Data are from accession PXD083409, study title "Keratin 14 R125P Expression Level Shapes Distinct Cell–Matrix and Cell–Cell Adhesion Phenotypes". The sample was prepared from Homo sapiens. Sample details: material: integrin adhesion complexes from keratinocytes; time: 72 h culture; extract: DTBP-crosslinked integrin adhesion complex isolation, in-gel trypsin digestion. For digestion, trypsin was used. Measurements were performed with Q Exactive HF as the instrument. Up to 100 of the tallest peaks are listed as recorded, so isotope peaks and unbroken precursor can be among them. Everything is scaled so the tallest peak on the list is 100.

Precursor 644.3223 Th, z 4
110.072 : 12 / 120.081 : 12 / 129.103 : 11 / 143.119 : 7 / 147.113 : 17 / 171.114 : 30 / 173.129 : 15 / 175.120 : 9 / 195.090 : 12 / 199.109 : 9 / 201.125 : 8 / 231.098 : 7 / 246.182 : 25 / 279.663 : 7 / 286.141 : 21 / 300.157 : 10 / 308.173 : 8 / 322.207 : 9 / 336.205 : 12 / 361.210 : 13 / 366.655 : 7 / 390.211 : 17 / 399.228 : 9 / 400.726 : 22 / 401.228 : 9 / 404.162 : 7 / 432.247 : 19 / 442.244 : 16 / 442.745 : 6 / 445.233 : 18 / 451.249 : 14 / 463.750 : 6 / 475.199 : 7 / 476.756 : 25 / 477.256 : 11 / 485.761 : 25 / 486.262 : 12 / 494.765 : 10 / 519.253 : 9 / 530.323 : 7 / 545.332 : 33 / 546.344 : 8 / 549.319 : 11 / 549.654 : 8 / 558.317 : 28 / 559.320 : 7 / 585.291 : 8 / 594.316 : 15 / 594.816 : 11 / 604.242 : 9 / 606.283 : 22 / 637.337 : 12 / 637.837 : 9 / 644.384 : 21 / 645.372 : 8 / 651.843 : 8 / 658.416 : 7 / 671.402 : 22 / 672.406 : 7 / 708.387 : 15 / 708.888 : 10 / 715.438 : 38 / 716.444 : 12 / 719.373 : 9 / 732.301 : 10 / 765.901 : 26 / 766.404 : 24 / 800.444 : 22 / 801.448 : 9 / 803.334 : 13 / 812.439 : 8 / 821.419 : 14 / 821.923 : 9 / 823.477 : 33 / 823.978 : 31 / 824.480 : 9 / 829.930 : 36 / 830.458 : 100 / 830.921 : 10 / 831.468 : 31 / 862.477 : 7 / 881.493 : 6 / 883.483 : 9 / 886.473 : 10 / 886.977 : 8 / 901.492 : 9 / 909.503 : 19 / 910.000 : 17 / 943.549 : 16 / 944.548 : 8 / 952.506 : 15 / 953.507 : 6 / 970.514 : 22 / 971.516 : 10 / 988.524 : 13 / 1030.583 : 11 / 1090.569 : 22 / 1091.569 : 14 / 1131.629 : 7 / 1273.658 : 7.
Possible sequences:
1) M[Oxidation]QQAEQALQDILRDAQISEGASR [99%]
Mods: oxidation on M1; Explained intensity: 19%; Bonds covered: 14 of 22; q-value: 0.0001; From protein: Laminin subunit gamma-2 (LAMC2, Q13753); Position in protein: 653-675; Taxon: Homo sapiens; Residues the ladder does not order: M1-Q3, L12-Q16, G20-S22
Peak identities: 175.120 is y1, 390.211 is y4, 519.253 is y5, 606.283 is y6, 719.373 is y7, 651.843 is y12++, 708.387 is y13++, 765.901 is y14++, 829.930 is y15++, 886.473 is y16++, 404.162 is b3, 475.199 is b4, 604.242 is b5, 732.301 is b6, 803.334 is b7, 821.419 is y15-NH3++, 708.888 is y13++ iso1, 766.404 is y14++ iso1, 821.923 is y15-NH3++ iso1, 886.977 is y16++ iso1